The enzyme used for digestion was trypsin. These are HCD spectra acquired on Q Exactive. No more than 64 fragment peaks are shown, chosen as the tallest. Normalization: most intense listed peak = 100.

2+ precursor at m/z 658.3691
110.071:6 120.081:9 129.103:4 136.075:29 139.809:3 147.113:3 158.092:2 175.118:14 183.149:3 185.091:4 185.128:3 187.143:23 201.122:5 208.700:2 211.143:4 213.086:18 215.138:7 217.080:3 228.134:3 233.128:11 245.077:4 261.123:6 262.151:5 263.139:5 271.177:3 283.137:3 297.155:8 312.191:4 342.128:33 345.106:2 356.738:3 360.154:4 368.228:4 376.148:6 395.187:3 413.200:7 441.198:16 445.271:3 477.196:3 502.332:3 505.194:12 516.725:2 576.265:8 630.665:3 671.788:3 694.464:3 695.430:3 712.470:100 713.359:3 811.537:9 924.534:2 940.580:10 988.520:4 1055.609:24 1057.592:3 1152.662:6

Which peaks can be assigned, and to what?
  712.470 y6
  342.128 internal-PDE
  136.075 immonium Y
  1055.609 y9
  187.143 internal-LT-CO
  213.086 internal-PD
  441.198 internal-PDEV
  175.118 y1
  505.194 b4
  233.128 a2
  940.580 y8
  811.537 y7
  215.138 internal-LT
  376.148 b3
  261.123 b2
  1152.662 y10
  185.091 internal-PD-CO
  211.143 internal-PL
  245.077 internal-DE
  312.191 internal-PLT
  694.464 y6-H2O
  502.332 y4
  217.080 internal-DE-CO
  477.196 a4
  356.738 y6++
  183.149 internal-PL-CO
  271.177 y2-NH3
  158.092 y1-NH3

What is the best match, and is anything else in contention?
1. YPDEVPLTILR, 99%

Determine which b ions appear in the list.
b2, b3 and b4.